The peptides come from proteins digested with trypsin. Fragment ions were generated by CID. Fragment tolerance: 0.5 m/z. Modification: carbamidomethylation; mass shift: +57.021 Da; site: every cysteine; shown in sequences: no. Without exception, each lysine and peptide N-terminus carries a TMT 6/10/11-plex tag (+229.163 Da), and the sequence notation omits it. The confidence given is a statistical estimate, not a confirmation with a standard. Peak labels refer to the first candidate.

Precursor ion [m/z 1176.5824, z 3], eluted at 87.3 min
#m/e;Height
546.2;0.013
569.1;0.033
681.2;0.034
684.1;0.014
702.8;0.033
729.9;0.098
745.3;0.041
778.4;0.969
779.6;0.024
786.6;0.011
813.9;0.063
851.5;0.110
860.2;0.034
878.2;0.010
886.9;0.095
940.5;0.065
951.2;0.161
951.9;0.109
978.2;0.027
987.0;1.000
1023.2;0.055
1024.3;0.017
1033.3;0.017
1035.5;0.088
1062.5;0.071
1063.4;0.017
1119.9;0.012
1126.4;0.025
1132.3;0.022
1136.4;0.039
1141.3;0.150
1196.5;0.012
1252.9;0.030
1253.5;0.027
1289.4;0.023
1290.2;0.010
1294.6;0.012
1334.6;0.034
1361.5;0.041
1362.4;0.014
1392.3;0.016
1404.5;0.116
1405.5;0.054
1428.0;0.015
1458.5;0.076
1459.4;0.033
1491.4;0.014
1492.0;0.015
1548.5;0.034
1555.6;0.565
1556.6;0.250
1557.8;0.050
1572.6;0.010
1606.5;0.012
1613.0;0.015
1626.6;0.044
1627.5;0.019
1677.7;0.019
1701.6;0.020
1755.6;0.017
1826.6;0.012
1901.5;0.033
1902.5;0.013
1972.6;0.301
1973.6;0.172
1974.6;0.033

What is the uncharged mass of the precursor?
The neutral mass is 3526.725 Da, from (m/z − 1.00728) × 3.

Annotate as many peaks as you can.
681.2 is y11++; 702.8 is b9++; 729.9 is y12++; 745.3 is y6; 778.4 is y13++; 813.9 is y14++; 851.5 is b12++; 860.2 is y7; 886.9 is b13++; 940.5 is b6; 951.2 is b14++; 987.0 is b15++; 1023.2 is y8; 1024.3 is y8 isotope; 1035.5 is b16++; 1062.5 is y19++; 1126.4 is b7; 1132.3 is b18++; 1136.4 is y9; 1252.9 is b20++; 1289.4 is b8; 1290.2 is b8 isotope; 1334.6 is b21++; 1361.5 is y11; 1362.4 is y11 isotope; 1404.5 is b9; 1405.5 is b9 isotope; 1458.5 is y12; 1459.4 is y12 isotope; 1555.6 is y13; 1556.6 is y13 isotope; 1626.6 is y14; 1627.5 is y14 isotope; 1701.6 is b12; 1972.6 is b15; 1973.6 is b15 isotope

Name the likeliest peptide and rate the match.
HPYITVWYDPAEAEAPPPQIYDAQLEER (firm)

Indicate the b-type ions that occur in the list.
b6, b7, b8, b9, b12, b13, b14, b15, b16, b18, b20 and b21.

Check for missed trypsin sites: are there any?
No, none.

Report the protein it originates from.
Mitogen-activated protein kinase 9 (Mapk9, Q9WTU6), residues 318 to 345.

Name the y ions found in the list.
y6, y7, y8, y9, y11, y12, y13, y14 and y19.